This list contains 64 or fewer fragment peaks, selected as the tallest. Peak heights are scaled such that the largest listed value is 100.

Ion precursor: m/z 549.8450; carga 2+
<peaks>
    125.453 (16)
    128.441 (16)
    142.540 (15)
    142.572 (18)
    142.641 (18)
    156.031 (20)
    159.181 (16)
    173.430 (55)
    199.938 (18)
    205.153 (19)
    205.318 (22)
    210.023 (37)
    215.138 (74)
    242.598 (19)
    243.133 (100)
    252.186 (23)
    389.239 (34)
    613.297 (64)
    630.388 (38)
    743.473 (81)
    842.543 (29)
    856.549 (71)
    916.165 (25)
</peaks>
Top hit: LEILQIHTK[Label:2H(4)] - near certain
Modified residues: a SILAC label on K9
Elemental formula: C50H83[2H]4N13O14
Calculated mass: 1097.6747 Da
Source protein: Transitional endoplasmic reticulum ATPase (VCP, P55072)
Residues: 378-386
Measured neutral mass: 1097.675 Da
Order not shown by the fragments: L1-E2, Q5-I6, T8-K9
Peak assignments: 215.138 a2; 243.133 b2; 252.186 y2; 389.239 y3; 630.388 y5; 743.473 y6; 856.549 y7

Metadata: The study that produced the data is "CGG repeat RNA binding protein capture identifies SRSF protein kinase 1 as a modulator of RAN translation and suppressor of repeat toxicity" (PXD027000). Species: Homo sapiens. For digestion, trypsin was used. Acquisition: HCD on Orbitrap Fusion.